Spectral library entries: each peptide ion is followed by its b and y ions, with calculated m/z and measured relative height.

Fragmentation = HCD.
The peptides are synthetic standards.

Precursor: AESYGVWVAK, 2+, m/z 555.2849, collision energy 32
147.113 120 y1+
201.087 999 b2+
218.150 280 y2+
288.119 210 b3+
317.218 230 y3+
411.729 50 y7++
503.298 410 y4+
602.366 100 y5+
659.388 709 y6+
822.451 230 y7+
909.483 799 y8+
1038.526 20 y9+

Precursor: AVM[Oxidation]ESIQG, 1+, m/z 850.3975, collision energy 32
171.113 210 b2+
204.098 180 y2+
317.182 70 y3+
318.148 999 b3+
404.214 20 y4+
447.191 360 b4+
534.223 400 b5+
647.307 40 b6+
680.292 20 y6+

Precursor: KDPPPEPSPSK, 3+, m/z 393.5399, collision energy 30
147.113 80 y1+
219.621 50 b4++
234.145 90 y2+
244.129 80 b2+
258.145 240 y5++
268.147 40 b5++
331.198 629 y3+
341.182 519 b3+
418.230 220 y4+
438.235 999 b4+
515.282 539 y5+
535.287 20 b5+
644.325 10 y6+
664.330 60 b6+
741.378 20 y7+

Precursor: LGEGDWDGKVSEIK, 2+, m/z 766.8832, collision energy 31
147.113 749 y1+
171.113 400 b2+
260.197 969 y2+
300.155 210 b3+
357.177 90 b4+
389.239 110 y3+
472.204 410 b5+
476.271 559 y4+
531.285 170 y9++
575.340 370 y5+
588.798 90 y10++
617.309 679 y11++
637.288 70 b12++
658.283 100 b6+
681.830 500 y12++
693.830 40 b13++
703.435 70 y6+
710.341 999 y13++
760.456 799 y7+
773.310 270 b7+
830.332 30 b8+
875.483 629 y8+
958.427 120 b9+
1057.495 190 b10+
1061.563 559 y9+
1144.527 60 b11+
1176.589 160 y10+
1233.611 320 y11+
1273.570 350 b12+
1362.654 50 y12+
1386.654 130 b13+
1419.675 80 y13+